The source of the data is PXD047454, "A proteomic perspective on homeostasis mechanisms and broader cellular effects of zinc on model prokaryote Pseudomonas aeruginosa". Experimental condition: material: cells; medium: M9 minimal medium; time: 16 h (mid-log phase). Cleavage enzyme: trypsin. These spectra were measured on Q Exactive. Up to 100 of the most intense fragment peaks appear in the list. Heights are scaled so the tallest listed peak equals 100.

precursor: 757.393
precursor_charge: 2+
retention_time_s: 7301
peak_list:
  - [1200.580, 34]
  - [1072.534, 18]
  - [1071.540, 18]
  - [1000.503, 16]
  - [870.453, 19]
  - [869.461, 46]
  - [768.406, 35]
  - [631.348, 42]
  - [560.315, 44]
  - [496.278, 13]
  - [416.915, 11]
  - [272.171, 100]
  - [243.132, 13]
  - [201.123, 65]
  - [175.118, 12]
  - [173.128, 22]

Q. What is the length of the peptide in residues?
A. A total of 14 residues.

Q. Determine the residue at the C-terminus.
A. Arginine (R)

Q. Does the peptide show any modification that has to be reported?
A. No, nothing to report.

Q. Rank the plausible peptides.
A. {"SLIEAMTHAGIQSR": "near certain, 99%"}

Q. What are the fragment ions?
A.
173.128 → a2
175.118 → y1
201.123 → b2
243.132 → int(IE)
496.278 → b5-H2O
560.315 → y5
631.348 → y6
768.406 → y7
869.461 → y8
1000.503 → y9
1071.540 → y10
1072.534 → y10 13C
1200.580 → y11

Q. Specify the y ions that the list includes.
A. y1, y5, y6, y7, y8, y9, y10 and y11.

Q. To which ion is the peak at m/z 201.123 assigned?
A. The ion b2 accounts for m/z 201.123: the first 2 residues (SL), charge 1+.

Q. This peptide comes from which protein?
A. CTP synthase (pyrG, Q9HXZ4), residues 306 to 319.